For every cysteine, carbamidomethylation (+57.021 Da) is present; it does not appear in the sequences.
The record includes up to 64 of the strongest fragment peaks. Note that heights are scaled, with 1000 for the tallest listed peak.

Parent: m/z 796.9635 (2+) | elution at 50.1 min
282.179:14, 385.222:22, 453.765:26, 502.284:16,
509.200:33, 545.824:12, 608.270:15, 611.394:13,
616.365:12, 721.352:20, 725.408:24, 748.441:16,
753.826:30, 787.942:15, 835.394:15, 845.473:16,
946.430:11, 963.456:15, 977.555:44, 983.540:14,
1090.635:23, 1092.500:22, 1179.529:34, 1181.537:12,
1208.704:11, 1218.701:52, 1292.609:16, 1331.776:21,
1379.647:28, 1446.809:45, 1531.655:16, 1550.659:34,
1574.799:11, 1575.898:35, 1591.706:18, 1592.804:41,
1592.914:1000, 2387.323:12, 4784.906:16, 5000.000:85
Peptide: RLDLIHSAAIQLDK (0.99)
Mods: none
Molecular formula: C70H121N21O21
Intensity explained: 69%
Backbone bonds with an ion: 9 of 13
Measured neutral mass: 1591.912 Da
Peak annotations:
ion	m/z
b3+	385.22
b8++	453.77
b10++	545.82
b5+	611.39
y5+	616.37
b6+	748.44
parent-H2O++	787.94
y8+	845.47
b9+	977.56
b10+	1090.64
y11+	1208.70
b11+	1218.70
b12+	1331.78
b13+	1446.81
parent+	1592.91

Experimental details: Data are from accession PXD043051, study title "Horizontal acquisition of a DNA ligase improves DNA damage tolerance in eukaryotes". The sample analysed here came from Adineta vaga. Experimental condition: material: whole animal soluble protein extract. Proteins were cut into peptides with trypsin. Instrument used: timsTOF Pro.